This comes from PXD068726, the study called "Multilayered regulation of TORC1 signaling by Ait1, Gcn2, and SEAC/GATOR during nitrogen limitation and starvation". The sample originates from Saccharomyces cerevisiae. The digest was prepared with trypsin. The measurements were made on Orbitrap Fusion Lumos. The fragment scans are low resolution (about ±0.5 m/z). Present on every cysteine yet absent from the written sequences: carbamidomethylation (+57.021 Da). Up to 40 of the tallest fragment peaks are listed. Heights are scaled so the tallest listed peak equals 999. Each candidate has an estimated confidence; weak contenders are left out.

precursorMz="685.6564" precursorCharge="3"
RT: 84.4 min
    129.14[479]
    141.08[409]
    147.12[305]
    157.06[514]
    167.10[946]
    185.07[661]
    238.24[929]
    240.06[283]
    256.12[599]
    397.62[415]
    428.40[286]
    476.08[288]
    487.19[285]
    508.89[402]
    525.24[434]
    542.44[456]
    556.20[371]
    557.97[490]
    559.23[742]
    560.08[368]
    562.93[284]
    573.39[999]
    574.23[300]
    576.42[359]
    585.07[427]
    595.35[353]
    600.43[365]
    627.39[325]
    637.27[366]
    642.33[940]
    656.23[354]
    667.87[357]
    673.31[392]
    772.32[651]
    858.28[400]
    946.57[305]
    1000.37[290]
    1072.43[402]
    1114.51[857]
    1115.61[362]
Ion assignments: y1 147.12 | y3^2 167.10 | b6 673.31 | b7 772.32 | b9 1000.37 | y1-H2O 129.14 | y8-H3PO4 858.28 | y5 or b5 559.23 | y11^2 or y6-H3PO4 642.33
Potential peptides:
* KM[Oxidation]PVSNVIDVSET[Phospho]PEGEK	favoured, 70%
* KM[Oxidation]PVSNVIDVS[Phospho]ETPEGEK	outside chance, 20%
Protein's organism: Saccharomyces cerevisiae | Precursor neutral mass: 2053.947 Da